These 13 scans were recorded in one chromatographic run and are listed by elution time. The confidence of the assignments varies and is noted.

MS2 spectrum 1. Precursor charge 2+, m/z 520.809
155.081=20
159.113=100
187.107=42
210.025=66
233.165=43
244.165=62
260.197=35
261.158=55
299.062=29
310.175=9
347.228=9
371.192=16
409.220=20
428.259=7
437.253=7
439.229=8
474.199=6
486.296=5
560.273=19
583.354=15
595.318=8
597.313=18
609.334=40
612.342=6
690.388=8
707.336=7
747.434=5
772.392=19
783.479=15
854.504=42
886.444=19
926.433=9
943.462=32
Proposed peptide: SVATVHVSIK (99%)
Ion assignments: 159.113 = a(2); 187.107 = b(2); 260.197 = y(2); 347.228 = y(3); 409.220 = internal ATVH; 437.253 = internal TVHV; 583.354 = y(5); 595.318 = b(6); 854.504 = y(8)

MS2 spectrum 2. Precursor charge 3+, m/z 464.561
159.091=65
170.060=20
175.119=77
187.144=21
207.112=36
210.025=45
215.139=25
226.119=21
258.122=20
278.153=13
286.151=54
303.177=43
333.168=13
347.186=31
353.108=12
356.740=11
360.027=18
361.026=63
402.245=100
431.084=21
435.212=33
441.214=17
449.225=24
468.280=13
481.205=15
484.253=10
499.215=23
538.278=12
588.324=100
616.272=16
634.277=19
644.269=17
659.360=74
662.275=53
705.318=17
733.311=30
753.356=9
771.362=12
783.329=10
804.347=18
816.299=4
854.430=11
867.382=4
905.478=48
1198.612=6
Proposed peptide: KED[Dehydrated]GSYAAWVQR (60%); alternatively KE[Dehydrated]DGSYAAWVQR (15%); alternatively KEDGS[Dehydrated]YAAWVQR (10%)
Too few site-determining ions to place the modification firmly.
Ion assignments for the first candidate: 159.091 = imm. W; 175.119 = y(1); 258.122 = internal AW; 286.151 = y(2)-NH3; 303.177 = y(2); 402.245 = y(3); 481.205 = b(5)-H2O; 499.215 = b(5); 588.324 = y(4); 634.277 = a(6); 644.269 = b(6)-H2O; 659.360 = y(5); 662.275 = b(6); 705.318 = a(7); 733.311 = b(7); 804.347 = b(8)

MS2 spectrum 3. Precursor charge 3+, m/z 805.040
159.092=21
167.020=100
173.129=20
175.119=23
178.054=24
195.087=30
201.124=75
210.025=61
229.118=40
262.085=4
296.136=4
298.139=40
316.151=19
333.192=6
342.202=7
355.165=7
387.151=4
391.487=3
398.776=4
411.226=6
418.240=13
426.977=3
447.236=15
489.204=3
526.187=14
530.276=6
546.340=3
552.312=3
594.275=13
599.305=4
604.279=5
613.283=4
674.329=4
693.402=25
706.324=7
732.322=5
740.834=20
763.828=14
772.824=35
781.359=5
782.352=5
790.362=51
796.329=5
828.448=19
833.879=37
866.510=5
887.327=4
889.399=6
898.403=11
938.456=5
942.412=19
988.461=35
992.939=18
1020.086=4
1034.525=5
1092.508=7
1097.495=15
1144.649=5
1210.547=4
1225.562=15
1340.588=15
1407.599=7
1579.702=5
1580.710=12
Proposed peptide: DLSLTSESPAADQC[Carbamidomethyl]EDFKKDR isolated at M+1 (99%)
Ion assignments: 175.119 = y(1); 201.124 = a(2); 229.118 = b(2); 298.139 = b(3)-H2O; 316.151 = b(3); 411.226 = b(4)-H2O; 418.240 = y(3); 530.276 = b(5); 546.340 = y(4); 599.305 = b(6)-H2O; 604.279 = y(9)-H2O++; 613.283 = y(9)++; 693.402 = y(5); 706.324 = y(11)++; 781.359 = y(13)-H2O++; 790.362 = y(13)++; 833.879 = y(14)++; 889.399 = y(15)-H2O++; 898.403 = y(15)++; 1092.508 = y(19)++; 1097.495 = y(8); 1225.562 = y(9); 1340.588 = y(10); 1579.702 = y(13); 1580.710 = y(13) M+1

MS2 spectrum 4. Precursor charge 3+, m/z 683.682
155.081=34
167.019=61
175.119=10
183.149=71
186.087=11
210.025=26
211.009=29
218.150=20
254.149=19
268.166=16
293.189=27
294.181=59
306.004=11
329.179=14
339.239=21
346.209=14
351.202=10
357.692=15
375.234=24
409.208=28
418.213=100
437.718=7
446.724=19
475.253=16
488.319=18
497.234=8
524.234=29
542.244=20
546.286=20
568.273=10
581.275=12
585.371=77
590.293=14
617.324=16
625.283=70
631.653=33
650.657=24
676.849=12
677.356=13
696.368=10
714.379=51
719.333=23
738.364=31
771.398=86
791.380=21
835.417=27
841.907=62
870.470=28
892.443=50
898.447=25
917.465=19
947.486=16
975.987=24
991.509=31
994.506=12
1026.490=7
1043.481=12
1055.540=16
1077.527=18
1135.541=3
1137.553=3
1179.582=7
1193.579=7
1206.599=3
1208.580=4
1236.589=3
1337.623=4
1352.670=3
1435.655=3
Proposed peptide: VGPLTNDFKGQVGPAAEQAK with a sodium ion in place of a proton (+21.982 Da) (unlocalised) (90%)
Ion assignments: 218.150 = y(2); 254.149 = b(3); 268.166 = internal GPL; 329.179 = y(3)-NH3; 346.209 = y(3); 357.692 = y(7)++; 475.253 = y(4); 497.234 = internal PAAEQ; 546.286 = y(5); 568.273 = internal PAAEQA; 590.293 = b(11)++; 617.324 = y(6); 631.653 = y(18)+++; 650.657 = y(19)+++; 696.368 = y(7)-H2O; 714.379 = y(7); 719.333 = b(7); 771.398 = y(8); 791.380 = y(15)++; 841.907 = y(16)++; 870.470 = y(9); 898.447 = y(17)++; 994.506 = b(9); 1055.540 = y(11); 1179.582 = b(11)

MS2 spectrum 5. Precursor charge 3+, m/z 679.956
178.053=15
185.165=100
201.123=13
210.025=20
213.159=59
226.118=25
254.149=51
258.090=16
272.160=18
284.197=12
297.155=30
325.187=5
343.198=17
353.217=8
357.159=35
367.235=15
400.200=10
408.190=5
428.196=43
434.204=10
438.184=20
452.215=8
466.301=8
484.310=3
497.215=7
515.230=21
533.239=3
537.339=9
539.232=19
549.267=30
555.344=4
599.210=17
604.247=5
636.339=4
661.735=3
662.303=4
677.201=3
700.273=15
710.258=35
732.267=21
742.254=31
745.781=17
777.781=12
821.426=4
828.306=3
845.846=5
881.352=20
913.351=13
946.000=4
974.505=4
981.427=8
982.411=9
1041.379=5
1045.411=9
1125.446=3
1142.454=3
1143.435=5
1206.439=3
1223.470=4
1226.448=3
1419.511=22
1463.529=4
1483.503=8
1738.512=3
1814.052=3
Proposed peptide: IVATVAPC[Carbamidomethyl]C[Carbamidomethyl]SGDM[Oxidation]VTC[Carbamidomethyl]MK plus a sodium ion in place of a proton (+21.982 Da), site not determined (40%)
Ion assignments: 185.165 = a(2); 213.159 = b(2); 254.149 = internal VAT-H2O; 272.160 = internal VAT; 284.197 = b(3); 343.198 = internal ATVA; 367.235 = b(4)-H2O; 428.196 = internal VAPC[Carbamidomethyl]; 438.184 = y(3); 466.301 = b(5)-H2O; 484.310 = b(5); 537.339 = b(6)-H2O; 539.232 = y(4); 555.344 = b(6); 710.258 = y(12)-CH4SO++; 742.254 = y(12)++; 745.781 = y(13)-CH4SO++; 777.781 = y(13)++; 881.352 = y(16)-CH4SO++; 913.351 = y(16)++; 1226.448 = y(10); 1419.511 = y(12)-CH4SO; 1483.503 = y(12)

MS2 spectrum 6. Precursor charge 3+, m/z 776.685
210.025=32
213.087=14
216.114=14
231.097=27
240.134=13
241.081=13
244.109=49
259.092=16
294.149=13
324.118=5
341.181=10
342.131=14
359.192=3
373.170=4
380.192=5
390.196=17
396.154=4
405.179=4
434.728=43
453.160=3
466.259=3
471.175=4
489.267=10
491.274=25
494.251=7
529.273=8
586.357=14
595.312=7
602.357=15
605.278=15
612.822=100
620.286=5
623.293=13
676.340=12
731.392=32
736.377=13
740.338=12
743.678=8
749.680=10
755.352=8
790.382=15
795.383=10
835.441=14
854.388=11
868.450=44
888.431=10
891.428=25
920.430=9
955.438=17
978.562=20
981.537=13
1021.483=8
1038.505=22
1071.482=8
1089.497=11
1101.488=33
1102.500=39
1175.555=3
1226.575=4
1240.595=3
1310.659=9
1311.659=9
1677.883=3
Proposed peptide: EETEKTIEEHFTNFGNQM[Oxidation]K (90%)
Ion assignments: 231.097 = a(2); 241.081 = b(2)-H2O; 259.092 = b(2); 294.149 = y(2); 341.181 = internal TEK-H2O; 342.131 = b(3)-H2O; 359.192 = internal TEK; 396.154 = internal EEH; 405.179 = y(3)-NH3; 471.175 = b(4)-H2O; 529.273 = y(5)-CH4SO; 605.278 = b(10)-NH3++; 620.286 = y(10)++; 676.340 = y(6)-CH4SO; 740.338 = y(6); 755.352 = parent-CH4SO+++; 790.382 = y(7)-CH4SO; 854.388 = y(7); 891.428 = y(8)-CH4SO; 920.430 = y(15)++; 955.438 = y(8); 1038.505 = y(9)-CH4SO; 1071.482 = b(9)-H2O; 1089.497 = b(9); 1102.500 = y(9); 1175.555 = y(10)-CH4SO; 1226.575 = b(10)

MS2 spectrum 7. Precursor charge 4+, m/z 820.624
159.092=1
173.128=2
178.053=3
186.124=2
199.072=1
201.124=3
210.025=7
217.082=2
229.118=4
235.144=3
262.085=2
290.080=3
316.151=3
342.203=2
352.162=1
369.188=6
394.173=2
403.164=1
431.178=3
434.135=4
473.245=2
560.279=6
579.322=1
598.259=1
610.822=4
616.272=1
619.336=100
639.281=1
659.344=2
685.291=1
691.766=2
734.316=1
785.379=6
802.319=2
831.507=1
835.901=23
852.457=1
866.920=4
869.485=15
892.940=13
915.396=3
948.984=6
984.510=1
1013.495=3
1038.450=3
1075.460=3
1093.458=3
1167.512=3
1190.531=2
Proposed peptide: EDGKWSSSTDC[Carbamidomethyl]ELITC[Carbamidomethyl]GDPRDPLVSSPNR isolated at M+1 (90%)
Ion assignments: 159.092 = imm. W; 186.124 = internal GK; 217.082 = a(2); 262.085 = internal TC[Carbamidomethyl]; 290.080 = internal C[Carbamidomethyl]E; 352.162 = b(6)++; 369.188 = y(3)-NH3; 403.164 = internal C[Carbamidomethyl]EL; 434.135 = internal TC[Carbamidomethyl]GD; 473.245 = y(4); 560.279 = y(5); 579.322 = internal PRDPL; 598.259 = b(5)-H2O; 610.822 = y(11)-NH3++; 616.272 = b(5); 619.336 = y(11)++; 659.344 = y(6); 685.291 = b(6)-H2O; 691.766 = b(12)++; 785.379 = y(14)++; 835.901 = y(15)++; 852.457 = y(8)-NH3; 869.485 = y(8); 948.984 = y(17)++; 984.510 = y(9); 1013.495 = y(18)++; 1093.458 = b(10)

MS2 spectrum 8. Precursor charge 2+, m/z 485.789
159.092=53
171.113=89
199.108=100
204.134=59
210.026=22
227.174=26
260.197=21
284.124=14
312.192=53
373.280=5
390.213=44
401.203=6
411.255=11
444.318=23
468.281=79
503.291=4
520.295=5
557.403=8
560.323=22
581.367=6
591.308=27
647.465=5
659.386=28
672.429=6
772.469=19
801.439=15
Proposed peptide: [Delta:H(2)C(2)]-SAILGLWGK (90%)
Ion assignments: 159.092 = imm. W; 204.134 = y(2); 390.213 = y(3); 411.255 = b(4); 468.281 = b(5); 503.291 = y(4); 560.323 = y(5); 581.367 = b(6)

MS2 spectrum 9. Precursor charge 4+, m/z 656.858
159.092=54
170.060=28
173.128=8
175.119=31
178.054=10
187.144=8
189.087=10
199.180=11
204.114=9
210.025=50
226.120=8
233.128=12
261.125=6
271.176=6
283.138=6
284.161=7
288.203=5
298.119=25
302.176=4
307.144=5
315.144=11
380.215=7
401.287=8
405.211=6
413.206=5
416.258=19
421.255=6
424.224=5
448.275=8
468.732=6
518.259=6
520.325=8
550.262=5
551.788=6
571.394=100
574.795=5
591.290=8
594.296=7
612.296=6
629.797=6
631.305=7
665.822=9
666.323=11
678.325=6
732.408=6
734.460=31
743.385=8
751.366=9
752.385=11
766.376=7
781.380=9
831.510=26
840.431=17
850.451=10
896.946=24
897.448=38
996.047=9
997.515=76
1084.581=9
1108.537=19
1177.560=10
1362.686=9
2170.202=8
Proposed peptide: STLEGKTEELRTWFNPYGLIIR isolated at M+1 (90%)
Ion assignments: 159.092 = imm. W; 175.119 = y(1); 189.087 = b(2); 271.176 = y(2)-NH3; 284.161 = b(3)-H2O; 288.203 = y(2); 401.287 = y(3); 413.206 = b(4)-H2O; 416.258 = y(7)++; 571.394 = y(5); 734.460 = y(6); 831.510 = y(7); 896.946 = b(15)++; 897.448 = b(15)++ M+1

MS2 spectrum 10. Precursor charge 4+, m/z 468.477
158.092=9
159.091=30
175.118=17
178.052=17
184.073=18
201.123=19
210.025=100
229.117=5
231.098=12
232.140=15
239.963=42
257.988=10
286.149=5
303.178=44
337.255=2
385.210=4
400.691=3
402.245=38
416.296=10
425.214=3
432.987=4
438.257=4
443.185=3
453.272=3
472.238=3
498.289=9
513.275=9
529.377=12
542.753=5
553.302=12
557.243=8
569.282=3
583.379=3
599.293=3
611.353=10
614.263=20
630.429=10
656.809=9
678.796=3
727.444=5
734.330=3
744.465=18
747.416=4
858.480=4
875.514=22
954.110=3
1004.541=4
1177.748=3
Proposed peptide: DLKDFDLDINLEVAGR + a calcium ion in place of two protons (+37.947 Da) (site open) (90%)
Ion assignments: 158.092 = y(1)-NH3; 175.118 = y(1); 201.123 = a(2); 229.117 = b(2); 232.140 = y(2); 286.149 = y(3)-NH3; 303.178 = y(3); 402.245 = y(4); 472.238 = b(4); 513.275 = y(5)-H2O; 557.243 = b(9)++; 569.282 = y(10)++; 614.263 = b(10)++; 734.330 = b(6)

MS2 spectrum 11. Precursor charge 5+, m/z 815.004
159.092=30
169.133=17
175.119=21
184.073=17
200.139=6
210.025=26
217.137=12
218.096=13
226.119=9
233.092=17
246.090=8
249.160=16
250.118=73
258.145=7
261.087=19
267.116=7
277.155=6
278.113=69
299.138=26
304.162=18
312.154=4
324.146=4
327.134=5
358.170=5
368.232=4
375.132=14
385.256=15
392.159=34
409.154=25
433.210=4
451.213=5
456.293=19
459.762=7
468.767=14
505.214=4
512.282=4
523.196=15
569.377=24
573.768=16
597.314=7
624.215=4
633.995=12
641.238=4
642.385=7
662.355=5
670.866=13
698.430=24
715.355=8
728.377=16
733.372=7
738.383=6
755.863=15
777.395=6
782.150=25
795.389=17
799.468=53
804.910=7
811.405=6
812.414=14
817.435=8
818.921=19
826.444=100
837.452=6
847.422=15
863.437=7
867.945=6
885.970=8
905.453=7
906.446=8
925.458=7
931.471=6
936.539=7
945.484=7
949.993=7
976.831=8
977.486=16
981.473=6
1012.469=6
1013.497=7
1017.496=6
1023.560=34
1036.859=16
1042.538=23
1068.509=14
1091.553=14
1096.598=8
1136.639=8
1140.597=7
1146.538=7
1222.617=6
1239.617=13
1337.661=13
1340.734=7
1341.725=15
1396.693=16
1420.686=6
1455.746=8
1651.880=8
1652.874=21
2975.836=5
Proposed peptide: NYNMYIFPVHWQFGQLDQ[Deamidated]HPVDGFLSHTELAPLR (30%); alternatively NYNMYIFPVHWQFGQ[Deamidated]LDQHPVDGFLSHTELAPLR (30%); alternatively NYNMYIFPVHWQFGQLDQHPVDGFLSHTELAPLR isolated at M+1 (25%)
Deamidation and a 13C precursor both add about 1 Da.
Ion assignments for the first candidate: 159.092 = imm. W; 175.119 = y(1); 218.096 = internal NM-CO; 246.090 = internal NM; 249.160 = internal YI-CO; 250.118 = a(2); 261.087 = b(2)-NH3; 277.155 = internal YI; 278.113 = b(2); 312.154 = internal PVD; 324.146 = internal HW; 368.232 = y(3)-NH3; 375.132 = b(3)-NH3; 385.256 = y(3); 392.159 = b(3); 409.154 = internal YNM; 433.210 = internal DGFL; 456.293 = y(4); 459.762 = y(8)-H2O++; 468.767 = y(8)++; 512.282 = y(9)++; 523.196 = b(4); 569.377 = y(5); 662.355 = y(12)-NH3++; 670.866 = y(12)++; 728.377 = y(13)++; 795.389 = internal PVHWQF; 799.468 = y(7); 811.405 = parent-H2O^5; 817.435 = y(15)-H2O++; 826.444 = y(15)++; 885.970 = y(16)-H2O++; 931.471 = y(24)+++; 1023.560 = y(9); 1091.553 = y(28)+++; 1136.639 = y(10); 1239.617 = y(22)++; 1340.734 = y(12); 1396.693 = y(24)++; 1455.746 = y(13); 1651.880 = y(15)

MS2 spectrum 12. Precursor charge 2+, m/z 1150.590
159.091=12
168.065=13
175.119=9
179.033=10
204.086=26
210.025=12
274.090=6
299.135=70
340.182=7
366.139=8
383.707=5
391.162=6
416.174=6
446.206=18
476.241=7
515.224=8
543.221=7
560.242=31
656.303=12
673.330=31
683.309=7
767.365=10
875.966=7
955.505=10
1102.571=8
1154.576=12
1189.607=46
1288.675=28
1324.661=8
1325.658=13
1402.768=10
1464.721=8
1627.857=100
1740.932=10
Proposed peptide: [Delta:H(2)C(2)]-SGQFNLPEIVSFGTWHVVTR (35%)
Ion assignments: 159.091 = imm. W; 175.119 = y(1); 299.135 = b(3); 446.206 = b(4); 543.221 = b(5)-NH3; 560.242 = b(5); 656.303 = b(6)-NH3; 673.330 = b(6); 955.505 = y(8); 1102.571 = y(9); 1189.607 = y(10); 1288.675 = y(11); 1627.857 = y(14); 1740.932 = y(15)

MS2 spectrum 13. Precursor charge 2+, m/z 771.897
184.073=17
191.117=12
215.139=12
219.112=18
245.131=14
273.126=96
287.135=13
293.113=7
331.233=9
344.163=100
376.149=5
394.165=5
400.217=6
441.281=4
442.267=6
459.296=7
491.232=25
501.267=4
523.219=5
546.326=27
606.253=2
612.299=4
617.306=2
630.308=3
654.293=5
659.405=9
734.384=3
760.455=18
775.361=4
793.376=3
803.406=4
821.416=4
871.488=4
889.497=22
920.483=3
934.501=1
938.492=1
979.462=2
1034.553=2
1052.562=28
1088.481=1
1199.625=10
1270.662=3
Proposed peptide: [Formyl]-LMAFYETISQAIK (90%)
Ion assignments: 191.117 = internal AF-CO; 215.139 = internal TI; 219.112 = internal AF; 245.131 = a(2); 273.126 = b(2); 287.135 = internal SQA; 293.113 = internal YE; 331.233 = y(3); 344.163 = b(3); 400.217 = internal ISQA; 441.281 = y(4)-H2O; 442.267 = y(4)-NH3; 459.296 = y(4); 491.232 = b(4); 546.326 = y(5); 654.293 = b(5); 659.405 = y(6); 760.455 = y(7); 871.488 = y(8)-H2O; 889.497 = y(8); 979.462 = b(8)-H2O; 1034.553 = y(9)-H2O; 1052.562 = y(9); 1199.625 = y(10); 1270.662 = y(11)

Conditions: Sample source (organism): Salmo salar. The sample: material: blood plasma. Protein digestion was performed with trypsin. Tandem mass spectra were obtained on Q Exactive.